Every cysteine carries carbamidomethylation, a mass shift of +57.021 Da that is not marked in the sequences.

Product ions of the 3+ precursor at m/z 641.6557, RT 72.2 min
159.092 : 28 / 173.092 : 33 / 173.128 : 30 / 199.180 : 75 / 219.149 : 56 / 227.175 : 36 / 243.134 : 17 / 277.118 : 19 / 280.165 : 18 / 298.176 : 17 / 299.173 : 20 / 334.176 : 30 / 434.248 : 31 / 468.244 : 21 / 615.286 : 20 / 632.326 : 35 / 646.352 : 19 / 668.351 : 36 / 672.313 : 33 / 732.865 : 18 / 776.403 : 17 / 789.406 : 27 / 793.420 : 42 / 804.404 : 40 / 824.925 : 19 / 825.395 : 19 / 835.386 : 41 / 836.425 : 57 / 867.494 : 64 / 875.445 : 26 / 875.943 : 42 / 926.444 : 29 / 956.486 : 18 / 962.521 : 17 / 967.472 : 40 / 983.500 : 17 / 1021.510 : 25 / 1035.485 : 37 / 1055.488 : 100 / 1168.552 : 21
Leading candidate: KFLQEFYYDDELGKK, 90%
Modified residues: none
Chemical formula: C91H131N19O27
Calculated monoisotopic mass: 1921.9462 Da
Precursor error: -0.5 ppm
Explained intensity: 14%
Cleavages seen: 4 of 14
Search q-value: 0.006
Protein's organism: Cricetulus griseus
Observed mass: 1921.945 Da
Residues whose order the peaks leave open: K1-E5, D9-K15
Peak assignments:
b6	793.420
y8	967.472
y7	804.404
b5	646.352
b7	956.486
b6-NH3	776.403

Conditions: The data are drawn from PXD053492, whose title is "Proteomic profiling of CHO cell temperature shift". Taxonomy: Cricetulus griseus. Conditions of this sample: strain: CHO-K1 (monoclonal antibody producing); material: cells; medium: SFM-II; treatment: temperature shift to 31 °C. The digesting enzyme was trypsin. Spectra were recorded on Orbitrap Eclipse using HCD fragmentation.